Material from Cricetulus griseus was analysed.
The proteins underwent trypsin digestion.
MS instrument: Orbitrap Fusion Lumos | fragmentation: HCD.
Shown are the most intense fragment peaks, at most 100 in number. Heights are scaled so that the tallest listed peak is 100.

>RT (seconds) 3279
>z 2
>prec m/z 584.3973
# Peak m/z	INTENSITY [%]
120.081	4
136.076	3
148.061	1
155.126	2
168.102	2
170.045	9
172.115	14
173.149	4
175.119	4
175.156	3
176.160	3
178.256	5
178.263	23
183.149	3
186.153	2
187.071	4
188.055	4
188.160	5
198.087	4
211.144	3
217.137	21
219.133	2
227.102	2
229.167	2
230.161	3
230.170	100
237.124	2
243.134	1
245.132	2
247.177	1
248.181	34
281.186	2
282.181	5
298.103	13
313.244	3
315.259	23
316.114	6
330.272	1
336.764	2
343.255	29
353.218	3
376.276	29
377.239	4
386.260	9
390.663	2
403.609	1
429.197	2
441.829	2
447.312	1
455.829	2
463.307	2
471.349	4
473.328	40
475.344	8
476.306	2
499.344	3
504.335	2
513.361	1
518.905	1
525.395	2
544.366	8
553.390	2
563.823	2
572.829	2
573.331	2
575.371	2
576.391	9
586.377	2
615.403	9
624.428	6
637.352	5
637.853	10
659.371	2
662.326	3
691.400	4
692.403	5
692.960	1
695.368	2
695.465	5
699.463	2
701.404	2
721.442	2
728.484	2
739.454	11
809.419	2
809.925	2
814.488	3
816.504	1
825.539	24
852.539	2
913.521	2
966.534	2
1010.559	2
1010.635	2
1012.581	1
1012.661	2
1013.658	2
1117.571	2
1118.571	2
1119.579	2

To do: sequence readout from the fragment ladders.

Precursor m/z 584.3973 at 2+ works out to 1166.780 Da neutral mass.

y series, C-terminal residue first, counted from water plus a proton (19.018):
y1 376.276: +357.258 = K(+229.16)
y2 473.328: +97.052 = P
y3 544.366: +71.038 = A
y4 615.403: +71.037 = A
y5 728.484: +113.081 = L/I
y6 825.539: +97.055 = P
MH+ exceeds the last y ion by 342.25, corresponding to L/I with the terminal +229.16

In the b series, reading runs from the N-terminus and begins at a proton (1.007):
b1 343.255: +342.248 = L/I with the terminal +229.16
b3 553.390: +210.135 = perhaps L/I + P (order unknown)
b4 624.428: +71.038 = A
b5 695.465: +71.037 = A
What remains between the final b ion and the whole peptide (MH+, less water)? 454.31 = perhaps K(+229.16) + P (order unknown)

The matching sequence is (+229.16)-LPLAAPK(+229.16), which has a calculated mass of 1166.779 Da. The steps do not tell L from I, so the letters chosen there are not shown by the ladders.

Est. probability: 99%
Annotation:
m/z 230.17: cleaved tag
m/z 473.33: y2
m/z 343.26: b1
m/z 376.28: y1
m/z 825.54: y6
m/z 315.26: a1
m/z 615.40: y4
m/z 544.37: y3
m/z 624.43: b4
m/z 695.47: b5
m/z 282.18: int(PLA)
m/z 353.22: int(PLAA)
m/z 553.39: b3
m/z 728.48: y5
m/z 525.40: a3